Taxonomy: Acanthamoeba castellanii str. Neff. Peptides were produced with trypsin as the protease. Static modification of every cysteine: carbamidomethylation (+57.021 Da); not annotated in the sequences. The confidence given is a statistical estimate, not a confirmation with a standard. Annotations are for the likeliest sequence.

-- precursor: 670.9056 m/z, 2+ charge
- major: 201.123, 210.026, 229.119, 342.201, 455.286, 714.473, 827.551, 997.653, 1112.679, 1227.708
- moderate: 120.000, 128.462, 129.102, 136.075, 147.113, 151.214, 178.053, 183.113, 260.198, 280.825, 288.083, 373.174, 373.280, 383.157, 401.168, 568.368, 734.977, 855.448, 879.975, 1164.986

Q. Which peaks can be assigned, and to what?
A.
* 147.113 = y1 +K
* 260.198 = y2 +I
* 373.280 = y3 +L
* 714.473 = y6 +DLL
* 827.551 = y7 +I
* 997.653 = y9 +GL
* 1112.679 = y10 +D
* 1227.708 = y11 +D
* 229.119 = b2 +ID
* 401.168 = b4 +DG
* 855.448 = b8
* 129.102 = y1-H2O
* 383.157 = b4-H2O
* 201.123 = a2
* 373.174 = a4
* 288.083 = int(DDG)
* 342.201 = int(LID)
* 455.286 = int(LIDL)

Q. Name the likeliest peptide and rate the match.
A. IDDGLIDLLLIK - 0.99

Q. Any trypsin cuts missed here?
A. No missed sites.

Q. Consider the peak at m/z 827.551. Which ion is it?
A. The signal at m/z 827.551 corresponds to y7, namely the last 7 residues (IDLLLIK), charge 1+.

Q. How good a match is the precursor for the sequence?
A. The error is +0.3 ppm relative to the theoretical m/z of 670.9054.

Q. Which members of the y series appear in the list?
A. y1, y2, y3, y6, y7, y9, y10 and y11.